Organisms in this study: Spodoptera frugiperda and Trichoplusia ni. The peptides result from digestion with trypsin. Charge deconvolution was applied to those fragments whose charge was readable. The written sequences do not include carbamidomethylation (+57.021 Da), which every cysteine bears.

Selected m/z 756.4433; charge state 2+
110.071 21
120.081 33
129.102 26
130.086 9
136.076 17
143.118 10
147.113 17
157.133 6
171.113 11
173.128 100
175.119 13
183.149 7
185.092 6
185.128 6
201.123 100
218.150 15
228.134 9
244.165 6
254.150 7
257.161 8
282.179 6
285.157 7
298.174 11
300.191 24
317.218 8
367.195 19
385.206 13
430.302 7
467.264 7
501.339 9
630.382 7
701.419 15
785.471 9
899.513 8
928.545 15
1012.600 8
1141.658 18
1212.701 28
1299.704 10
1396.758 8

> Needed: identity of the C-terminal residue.
The residue is lysine (K).

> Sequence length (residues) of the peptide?
Number of residues: 16.

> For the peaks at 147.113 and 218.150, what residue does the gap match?
Subtraction gives 71.037, which matches the residue mass of alanine (A) (71.037).

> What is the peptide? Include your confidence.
{"TVVAGGVNLAEALVAK": "99%"}

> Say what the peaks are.
129.102 → y1-H2O
130.086 → y1-NH3
143.118 → internal VA-CO
147.113 → y1
157.133 → internal LA-CO
171.113 → internal VA
173.128 → a2
185.128 → internal LA
201.123 → b2
218.150 → y2
228.134 → internal NL
282.179 → b3-H2O
285.157 → internal VAGG
300.191 → b3
317.218 → y3
385.206 → internal LAEA
430.302 → y4
467.264 → b6-H2O
501.339 → y5
630.382 → y6
701.419 → y7
928.545 → y9
1141.658 → y12
1212.701 → y13

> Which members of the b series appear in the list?
b2 and b3.

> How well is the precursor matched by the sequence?
Error +0.1 ppm vs. calculated m/z 756.4432.

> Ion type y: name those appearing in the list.
y1, y2, y3, y4, y5, y6, y7, y9, y12 and y13.